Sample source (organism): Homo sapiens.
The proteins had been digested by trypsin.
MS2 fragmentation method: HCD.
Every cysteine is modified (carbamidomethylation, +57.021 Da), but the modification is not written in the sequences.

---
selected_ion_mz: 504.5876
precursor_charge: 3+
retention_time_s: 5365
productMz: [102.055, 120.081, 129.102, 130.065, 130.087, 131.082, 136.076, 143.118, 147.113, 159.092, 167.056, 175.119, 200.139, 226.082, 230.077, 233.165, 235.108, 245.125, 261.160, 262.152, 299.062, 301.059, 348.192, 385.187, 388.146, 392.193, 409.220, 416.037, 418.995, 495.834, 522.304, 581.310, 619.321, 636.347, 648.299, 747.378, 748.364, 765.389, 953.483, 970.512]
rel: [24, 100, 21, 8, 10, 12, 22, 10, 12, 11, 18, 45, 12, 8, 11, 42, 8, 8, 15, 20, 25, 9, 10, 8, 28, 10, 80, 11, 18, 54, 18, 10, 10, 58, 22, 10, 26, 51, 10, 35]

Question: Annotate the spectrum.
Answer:
  102.055 immonium E
  120.081 immonium F
  175.119 y1
  230.077 int. ND
  233.165 a2
  235.108 int. FS
  245.125 y2-NH3
  261.160 b2
  262.152 y2
  348.192 b3
  388.146 int. SAND
  392.193 y3-NH3
  409.220 y3
  522.304 y4
  619.321 y5-NH3
  636.347 y5
  648.299 b6
  748.364 y6-NH3
  765.389 y6

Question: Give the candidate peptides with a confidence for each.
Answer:
1. LFSANDVENIFSR, probability 99%

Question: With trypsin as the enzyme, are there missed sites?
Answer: Zero.

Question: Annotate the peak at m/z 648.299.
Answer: That's b6 at m/z 648.299, in other words the first 6 residues (LFSAND), charge 1+.

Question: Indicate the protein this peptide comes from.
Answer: Son of sevenless homolog 1 (SOS1, Q07889), residues 236 to 248.

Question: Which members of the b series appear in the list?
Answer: b2, b3 and b6.